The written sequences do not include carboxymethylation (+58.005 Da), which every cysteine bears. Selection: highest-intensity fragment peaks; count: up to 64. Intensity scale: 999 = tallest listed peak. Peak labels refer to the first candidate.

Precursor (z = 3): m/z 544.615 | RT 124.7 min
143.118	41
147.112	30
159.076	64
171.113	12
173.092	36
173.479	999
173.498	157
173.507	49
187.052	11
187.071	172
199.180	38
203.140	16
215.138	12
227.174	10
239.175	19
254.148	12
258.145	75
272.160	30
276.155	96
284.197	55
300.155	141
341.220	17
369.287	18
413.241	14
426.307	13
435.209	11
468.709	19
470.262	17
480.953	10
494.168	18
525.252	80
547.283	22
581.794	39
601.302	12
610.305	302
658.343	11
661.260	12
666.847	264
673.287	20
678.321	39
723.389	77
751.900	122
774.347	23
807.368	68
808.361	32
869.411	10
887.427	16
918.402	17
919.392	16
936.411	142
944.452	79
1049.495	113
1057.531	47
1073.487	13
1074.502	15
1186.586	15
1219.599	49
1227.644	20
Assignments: [(147.11, "y1 +K"), (276.16, "y2 +Q[+0.9840]"), (1219.60, "y10"), (610.31, "y10^2+"), (666.85, "y11^2+ +L"), (171.11, "b2 +VA"), (300.16, "b3 +E"), (413.24, "b4 +L"), (1227.64, "b11"), (258.15, "y2-18"), (601.30, "y10-18^2+"), (143.12, "a2"), (272.16, "a3")]
Peptide call: VAELARDLVEMEQ[+0.9840]K
Chance of being right: 70%
Could also be: none in contention
Precursor neutral mass: 1630.823 Da

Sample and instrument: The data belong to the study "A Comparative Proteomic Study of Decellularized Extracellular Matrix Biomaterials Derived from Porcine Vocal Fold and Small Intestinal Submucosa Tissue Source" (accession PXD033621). The biological material was derived from Sus scrofa. Sample details: material: vocal fold; treatment: native (not decellularized). The enzyme used for digestion was trypsin. Data were collected on Orbitrap Fusion.